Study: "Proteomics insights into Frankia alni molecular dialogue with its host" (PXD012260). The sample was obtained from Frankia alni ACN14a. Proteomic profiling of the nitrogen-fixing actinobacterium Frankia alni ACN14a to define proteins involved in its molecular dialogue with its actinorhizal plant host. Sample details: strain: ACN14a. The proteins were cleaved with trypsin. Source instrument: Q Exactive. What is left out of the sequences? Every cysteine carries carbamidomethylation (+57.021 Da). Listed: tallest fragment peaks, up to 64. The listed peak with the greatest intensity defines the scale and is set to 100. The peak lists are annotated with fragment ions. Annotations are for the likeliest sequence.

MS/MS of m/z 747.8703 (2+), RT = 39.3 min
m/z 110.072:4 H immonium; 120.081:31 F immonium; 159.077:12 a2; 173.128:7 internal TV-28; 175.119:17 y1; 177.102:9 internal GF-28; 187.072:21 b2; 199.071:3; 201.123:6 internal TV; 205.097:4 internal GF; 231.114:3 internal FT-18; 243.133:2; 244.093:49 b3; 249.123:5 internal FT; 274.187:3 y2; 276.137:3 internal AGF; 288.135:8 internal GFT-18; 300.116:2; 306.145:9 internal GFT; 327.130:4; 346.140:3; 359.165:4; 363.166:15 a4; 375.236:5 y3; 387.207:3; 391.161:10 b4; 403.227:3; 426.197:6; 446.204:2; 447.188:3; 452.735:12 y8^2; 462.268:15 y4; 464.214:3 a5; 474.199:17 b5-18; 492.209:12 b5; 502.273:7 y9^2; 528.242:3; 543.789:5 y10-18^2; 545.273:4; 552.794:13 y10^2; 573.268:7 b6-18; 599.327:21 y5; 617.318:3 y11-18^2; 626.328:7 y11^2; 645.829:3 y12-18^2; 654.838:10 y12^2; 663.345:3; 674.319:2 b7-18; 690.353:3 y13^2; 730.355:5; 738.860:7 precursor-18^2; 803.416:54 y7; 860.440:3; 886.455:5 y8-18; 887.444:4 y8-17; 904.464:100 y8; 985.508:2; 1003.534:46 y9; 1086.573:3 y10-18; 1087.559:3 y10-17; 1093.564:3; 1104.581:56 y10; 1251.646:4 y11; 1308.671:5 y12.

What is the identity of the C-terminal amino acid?
The residue is arginine (R).

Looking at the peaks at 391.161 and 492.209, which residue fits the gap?
Peak-to-peak difference 101.048; matches threonine (T), residue mass 101.048.

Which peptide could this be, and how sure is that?
DAGFTVTGFHSTVR (confidence 99%)

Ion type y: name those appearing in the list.
y1, y2, y3, y4, y5, y7, y8, y9, y10, y11, y12 and y13.

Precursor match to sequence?
The calculated m/z comes out at 747.8704, for an error of -0.2 ppm.